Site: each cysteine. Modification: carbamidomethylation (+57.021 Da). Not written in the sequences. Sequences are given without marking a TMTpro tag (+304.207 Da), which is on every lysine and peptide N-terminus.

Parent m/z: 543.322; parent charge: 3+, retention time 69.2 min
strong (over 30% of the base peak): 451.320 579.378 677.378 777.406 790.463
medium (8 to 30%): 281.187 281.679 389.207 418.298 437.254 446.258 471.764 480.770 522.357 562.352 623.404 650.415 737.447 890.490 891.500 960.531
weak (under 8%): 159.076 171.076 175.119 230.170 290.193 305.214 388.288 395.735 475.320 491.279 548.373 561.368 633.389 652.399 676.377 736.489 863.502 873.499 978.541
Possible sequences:
1. LGSDLTSAQK | confident, 99%
Chemical formula: C58[13C]14H124N14[15N]4O23 | Explained intensity: 62% | Cleavages seen: 9 of 9 | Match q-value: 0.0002 | Protein match: Golgin subfamily A member 3 (GOLGA3, Q08378) | Position in protein: 981-990 | Protein's organism: Homo sapiens | Observed mass: 1626.944 Da | Order not fixed by the main ion series: none
Fragment assignments:
ion	m/z
b4	677.378
y1	451.320
y2	579.378
b5	790.463
b3	562.352
y3	650.415
y4	737.447
b1	418.298
y2-NH3 2+	281.679
b7-H2O	960.531
tag ion	305.214
b6-H2O	873.499
y2 2+	290.193
y3-NH3	633.389
internal SA	159.076
y2-H2O	561.368
b2	475.320
b7	978.541

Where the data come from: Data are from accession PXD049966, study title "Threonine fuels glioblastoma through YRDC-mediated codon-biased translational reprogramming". Origin (species): Homo sapiens. Experimental condition: strain: GSC456; material: glioblastoma stem cells; health: glioblastoma; fraction: 04. Proteolysis: trypsin. Acquired on Orbitrap Fusion Lumos with HCD.